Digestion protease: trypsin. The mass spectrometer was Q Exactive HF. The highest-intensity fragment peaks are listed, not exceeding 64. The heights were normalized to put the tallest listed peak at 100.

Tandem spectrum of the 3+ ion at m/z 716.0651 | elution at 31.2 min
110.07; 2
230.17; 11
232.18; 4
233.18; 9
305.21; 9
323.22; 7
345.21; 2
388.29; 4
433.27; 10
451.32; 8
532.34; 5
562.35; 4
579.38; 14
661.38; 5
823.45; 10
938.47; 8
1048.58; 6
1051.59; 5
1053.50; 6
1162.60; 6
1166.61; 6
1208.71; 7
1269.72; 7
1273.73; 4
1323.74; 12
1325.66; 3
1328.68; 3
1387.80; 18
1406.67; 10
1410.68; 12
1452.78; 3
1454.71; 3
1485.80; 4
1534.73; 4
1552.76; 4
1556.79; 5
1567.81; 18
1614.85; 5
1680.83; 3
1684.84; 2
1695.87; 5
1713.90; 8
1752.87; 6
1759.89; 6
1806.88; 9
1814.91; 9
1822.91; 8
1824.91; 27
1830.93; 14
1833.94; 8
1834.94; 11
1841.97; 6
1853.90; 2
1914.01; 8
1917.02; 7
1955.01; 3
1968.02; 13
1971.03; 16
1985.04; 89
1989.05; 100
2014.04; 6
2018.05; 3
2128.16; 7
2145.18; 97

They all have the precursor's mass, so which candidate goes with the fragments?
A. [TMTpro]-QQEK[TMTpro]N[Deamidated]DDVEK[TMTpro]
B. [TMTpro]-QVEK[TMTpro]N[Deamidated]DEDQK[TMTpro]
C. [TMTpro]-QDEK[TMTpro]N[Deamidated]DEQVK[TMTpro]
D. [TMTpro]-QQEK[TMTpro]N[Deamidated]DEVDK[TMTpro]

Choose B, [TMTpro]-QVEK[TMTpro]N[Deamidated]DEDQK[TMTpro].

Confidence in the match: 0.99
Marked peaks: 305.21 cleaved tag; 433.27 b1; 451.32 y1; 532.34 b2; 562.35 y2-NH3; 579.38 y2; 661.38 b3; 823.45 y4; 938.47 y5; 1053.50 y6; 1208.71 b5; 1323.74 b6; 1452.78 b7; 1485.80 y7; 1567.81 b8; 1614.85 y8; 1695.87 b9; 1713.90 y9